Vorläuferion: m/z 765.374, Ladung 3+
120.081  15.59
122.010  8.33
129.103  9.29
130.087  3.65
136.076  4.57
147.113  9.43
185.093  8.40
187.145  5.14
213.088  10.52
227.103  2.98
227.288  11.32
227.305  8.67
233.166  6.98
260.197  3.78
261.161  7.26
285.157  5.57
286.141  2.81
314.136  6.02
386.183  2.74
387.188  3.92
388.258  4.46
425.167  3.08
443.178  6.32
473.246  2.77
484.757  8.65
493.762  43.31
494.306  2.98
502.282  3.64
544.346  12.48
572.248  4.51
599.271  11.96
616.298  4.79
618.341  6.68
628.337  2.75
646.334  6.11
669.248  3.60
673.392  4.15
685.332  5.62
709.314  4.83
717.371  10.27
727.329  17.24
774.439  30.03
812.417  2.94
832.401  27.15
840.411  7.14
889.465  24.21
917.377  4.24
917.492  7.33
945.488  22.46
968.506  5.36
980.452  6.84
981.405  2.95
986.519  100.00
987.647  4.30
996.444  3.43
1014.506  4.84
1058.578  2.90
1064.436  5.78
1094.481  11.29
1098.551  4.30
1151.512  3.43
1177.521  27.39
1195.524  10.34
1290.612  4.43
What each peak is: 120.08 [immonium F]; 129.10 [y1-18]; 130.09 [y1-17]; 147.11 [y1]; 185.09 [int(PD-28)]; 213.09 [int(PD)]; 233.17 [a2]; 260.20 [y2]; 261.16 [b2]; 285.16 [int(K[+27.9949]Q)]; 286.14 [int(EK[+27.9949])]; 314.14 [int(PDT)]; 386.18 [int(TFH)]; 387.19 [int(TEK[+27.9949])]; 388.26 [y3]; 443.18 [int(PDTE)]; 473.25 [b8^2]; 484.76 [y8-18^2]; 493.76 [y8^2]; 544.35 [y4]; 599.27 [int(PDTEK[+27.9949])]; 618.34 [a5]; 646.33 [b5]; 673.39 [y5]; 717.37 [b6]; 727.33 [int(PDTEK[+27.9949]Q)]; 774.44 [y6]; 832.40 [b7]; 889.47 [y7]; 917.49 [a8]; 945.49 [b8]; 968.51 [y8-18]; 986.52 [y8]; 1094.48 [b9]; 1177.52 [b10-18]; 1195.52 [b10]; 1290.61 [b11-18]
Proposed peptide: LFTFHADIC[+45.9877]TLPDTEK[+27.9949]QIK
Estimated confidence: 0.90
PTMs: methylthio (MMTS) blocking on C9 and formylation on K16 | Elemental formula: C103H160N24O31S2 | Calculated mass: 2293.1123 Da | Share of listed intensity explained: 79% | Cleavages seen: 15 of 18 | Taxon: Bos taurus | Residues whose order the peaks leave open: L1-F2, T3-H5

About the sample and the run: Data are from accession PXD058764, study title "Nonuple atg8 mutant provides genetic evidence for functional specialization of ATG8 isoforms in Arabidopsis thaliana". The biological material was derived from Arabidopsis thaliana. Experimental condition: strain: Col-0; material: seedlings, 7-day-old; extract: streptavidin pull-down of biotinylated proteins, on-bead trypsin digest. Proteins were cut into peptides with trypsin. Acquired on Orbitrap Exploris 480 with HCD.